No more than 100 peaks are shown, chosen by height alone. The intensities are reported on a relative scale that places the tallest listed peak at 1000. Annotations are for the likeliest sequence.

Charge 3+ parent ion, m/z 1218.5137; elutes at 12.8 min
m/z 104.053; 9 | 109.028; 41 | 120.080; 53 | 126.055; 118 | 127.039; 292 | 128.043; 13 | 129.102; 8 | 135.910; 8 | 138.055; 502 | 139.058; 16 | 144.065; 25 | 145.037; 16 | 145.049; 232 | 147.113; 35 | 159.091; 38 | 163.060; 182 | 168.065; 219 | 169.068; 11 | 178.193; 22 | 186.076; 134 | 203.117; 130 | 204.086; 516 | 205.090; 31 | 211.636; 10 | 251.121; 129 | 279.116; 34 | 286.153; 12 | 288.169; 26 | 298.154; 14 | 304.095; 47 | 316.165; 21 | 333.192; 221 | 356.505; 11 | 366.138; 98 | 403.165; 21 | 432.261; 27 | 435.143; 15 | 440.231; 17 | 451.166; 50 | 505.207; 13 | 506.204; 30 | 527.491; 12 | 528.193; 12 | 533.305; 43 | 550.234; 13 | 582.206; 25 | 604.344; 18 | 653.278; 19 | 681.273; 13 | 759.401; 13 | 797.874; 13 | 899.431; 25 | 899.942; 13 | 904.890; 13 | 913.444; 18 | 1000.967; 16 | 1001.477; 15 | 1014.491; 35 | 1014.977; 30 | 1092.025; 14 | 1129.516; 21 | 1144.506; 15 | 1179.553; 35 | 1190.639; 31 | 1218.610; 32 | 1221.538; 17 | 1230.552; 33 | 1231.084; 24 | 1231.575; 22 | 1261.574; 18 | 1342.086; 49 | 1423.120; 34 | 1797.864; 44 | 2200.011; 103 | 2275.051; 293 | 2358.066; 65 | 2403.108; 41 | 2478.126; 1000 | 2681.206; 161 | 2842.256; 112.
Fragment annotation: 147.113 (y_1); 333.192 (y_2); 432.261 (y_3); 533.305 (y_4); 604.344 (y_5); 279.116 (b_2); 451.166 (b_4); 582.206 (b_5); 681.273 (b_6); 129.102 (y_1-H2O); 316.165 (y_2-NH3); 251.121 (a_2); 653.278 (a_6); 138.055 (HexNAc fragment oxonium); 144.065 (HexNAc fragment oxonium); 168.065 (HexNAc-2H2O oxonium); 186.076 (HexNAc-H2O oxonium); 204.086 (HexNAc oxonium); 366.138 (HexHexNAc oxonium); 528.193 (Hex2HexNAc oxonium); 2275.051 (Y0); 2478.126 (Y1); 2681.206 (Y2); 286.153 (internal VW); 304.095 (internal MGD); 403.165 (internal GDMV); 120.080 (imm F); 159.091 (imm W); 139.058 (HexNAc fragment oxonium 13C); 169.068 (HexNAc-2H2O oxonium 13C); 205.090 (HexNAc oxonium 13C)
ID: FMGDMVSFEEDRIN[Glycan:HexNAc2Hex6]ATVWK
How sure: 90%
Modified residues: an N-glycan of composition HexNAc2Hex6 on N14 | Theoretical neutral mass: 3652.5206 Da | Intensity explained: 64% | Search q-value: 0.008 | Order not fixed by the main ion series: F1-M2, G3-D4, S7-N14

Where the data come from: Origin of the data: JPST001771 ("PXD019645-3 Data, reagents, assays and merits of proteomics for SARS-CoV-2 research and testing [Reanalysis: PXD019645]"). The protein sample was treated with trypsin for digestion. The instrument used was Orbitrap Fusion Lumos.